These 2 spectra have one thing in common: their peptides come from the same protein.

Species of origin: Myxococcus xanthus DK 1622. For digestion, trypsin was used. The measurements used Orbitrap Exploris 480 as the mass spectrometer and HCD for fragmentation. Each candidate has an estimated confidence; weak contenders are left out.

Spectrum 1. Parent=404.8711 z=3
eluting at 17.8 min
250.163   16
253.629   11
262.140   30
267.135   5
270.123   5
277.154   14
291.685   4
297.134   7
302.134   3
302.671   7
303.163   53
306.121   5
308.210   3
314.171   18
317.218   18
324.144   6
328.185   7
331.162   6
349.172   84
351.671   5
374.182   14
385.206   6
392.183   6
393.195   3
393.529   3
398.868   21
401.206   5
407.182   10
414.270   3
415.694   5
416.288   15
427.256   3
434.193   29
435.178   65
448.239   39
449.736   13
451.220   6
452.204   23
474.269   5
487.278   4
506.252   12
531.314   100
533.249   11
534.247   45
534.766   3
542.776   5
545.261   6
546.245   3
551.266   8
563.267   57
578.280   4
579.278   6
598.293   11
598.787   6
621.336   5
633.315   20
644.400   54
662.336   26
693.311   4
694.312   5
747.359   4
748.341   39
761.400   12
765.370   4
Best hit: QWHVVDVSDK (firm)
Ion assignments:
262.14,y2
349.17,y3
448.24,y4
563.27,y5
662.34,y6
761.40,y7
449.74,y8^2
542.78,y9^2
452.20,b3
551.27,b4
765.37,b6
331.16,y3-H2O
545.26,y5-H2O
546.25,y5-NH3
297.13,b2-H2O
434.19,b3-H2O
435.18,b3-NH3
534.25,b4-NH3
267.14,b4-H2O^2
633.32,b5-NH3
747.36,b6-H2O
748.34,b6-NH3
374.18,b6-H2O^2
398.87,prec-H2O^3
302.13,int(DVS)
314.17,int(VVD)
324.14,int(WH)
401.21,int(VDVS)
Looks chimeric with: YLDVVAK [z=2] - b2 277.15, y3 317.22, b3 392.18, y4 416.29, y5 531.31, y6 644.40

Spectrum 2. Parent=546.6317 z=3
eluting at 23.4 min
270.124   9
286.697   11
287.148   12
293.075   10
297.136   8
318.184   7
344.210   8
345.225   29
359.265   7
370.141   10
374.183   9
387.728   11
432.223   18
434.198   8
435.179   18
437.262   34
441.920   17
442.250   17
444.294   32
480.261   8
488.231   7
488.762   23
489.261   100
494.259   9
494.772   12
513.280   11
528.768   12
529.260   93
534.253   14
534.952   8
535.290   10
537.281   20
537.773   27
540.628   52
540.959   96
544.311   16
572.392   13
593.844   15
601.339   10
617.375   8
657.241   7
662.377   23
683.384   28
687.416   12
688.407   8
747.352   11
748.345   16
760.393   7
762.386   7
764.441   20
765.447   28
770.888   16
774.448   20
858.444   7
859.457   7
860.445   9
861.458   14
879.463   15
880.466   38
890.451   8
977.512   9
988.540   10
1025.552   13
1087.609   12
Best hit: QWHVVDVSDKVLGR (firm)
Ion assignments:
345.23,y3
444.29,y4
572.39,y5
286.70,y5^2
687.42,y6
344.21,y6^2
774.45,y7
387.73,y7^2
437.26,y8^2
988.54,y9
494.77,y9^2
1087.61,y10
544.31,y10^2
593.84,y11^2
662.38,y12^2
441.92,y12^3
297.14,b2-H2O
434.20,b3-H2O
435.18,b3-NH3
534.25,b4-NH3
747.35,b6-H2O
748.35,b6-NH3
374.18,b6-H2O^2
287.15,a2
540.63,prec-H2O^3
540.96,prec-NH3^3
442.25,y12^3 isotope

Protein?
Large ribosomal subunit protein uL13 (rplM, Q1DAU5).

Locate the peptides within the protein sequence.
QWHVVDVSDK (19-28), QWHVVDVSDKVLGR (19-32).

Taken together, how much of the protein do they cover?
The sequence coverage is 14 of 151 residues, equal to 9%.